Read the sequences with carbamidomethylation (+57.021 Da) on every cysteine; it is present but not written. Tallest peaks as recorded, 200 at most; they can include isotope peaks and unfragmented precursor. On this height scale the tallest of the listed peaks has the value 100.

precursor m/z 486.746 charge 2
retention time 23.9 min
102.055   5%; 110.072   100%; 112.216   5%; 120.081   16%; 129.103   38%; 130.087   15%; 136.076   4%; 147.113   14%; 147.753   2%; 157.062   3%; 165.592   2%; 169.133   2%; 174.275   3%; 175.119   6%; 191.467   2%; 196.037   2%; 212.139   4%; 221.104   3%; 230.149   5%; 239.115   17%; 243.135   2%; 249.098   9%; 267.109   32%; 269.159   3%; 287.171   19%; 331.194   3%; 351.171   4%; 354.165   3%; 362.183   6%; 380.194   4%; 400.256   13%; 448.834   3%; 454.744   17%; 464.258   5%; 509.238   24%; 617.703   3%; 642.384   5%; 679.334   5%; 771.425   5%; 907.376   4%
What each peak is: 147.113: y1 +K, 351.171: y3 +GM(+15.99), 464.258: y4 +I, 267.109: b2 +HE, 380.194: b3 +L, 509.238: b4 +E, 679.334: b6 +IG, 129.103: y1-H2O, 130.087: y1-NH3, 230.149: y2-CH4SO, 287.171: y3-CH4SO, 400.256: y4-CH4SO, 642.384: y6-CH4SO, 771.425: y7-CH4SO, 249.098: b2-H2O, 362.183: b3-H2O, 239.115: a2, 454.744: parent-CH4SO 2+, 243.135: int. EL, 102.055: imm(E), 110.072: imm(H)
Likeliest peptide: HELEIGM(+15.99)K (99%)
Modifications: oxidation on M7
Chemical formula: C41H69N11O14S
Calculated monoisotopic mass: 971.4746 Da
Matched intensity: 83%
Backbone bonds with an ion: 6 of 7
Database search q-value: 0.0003
Order not shown by the fragments: H1-E2

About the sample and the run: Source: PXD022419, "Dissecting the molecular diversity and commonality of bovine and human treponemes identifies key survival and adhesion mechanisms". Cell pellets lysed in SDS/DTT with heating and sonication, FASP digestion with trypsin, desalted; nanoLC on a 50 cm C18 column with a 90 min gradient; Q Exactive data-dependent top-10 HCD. Recorded for this sample: organism: Treponema pedis; material: cell pellet. Peptides were produced with trypsin as the protease. The spectra were recorded on Q Exactive.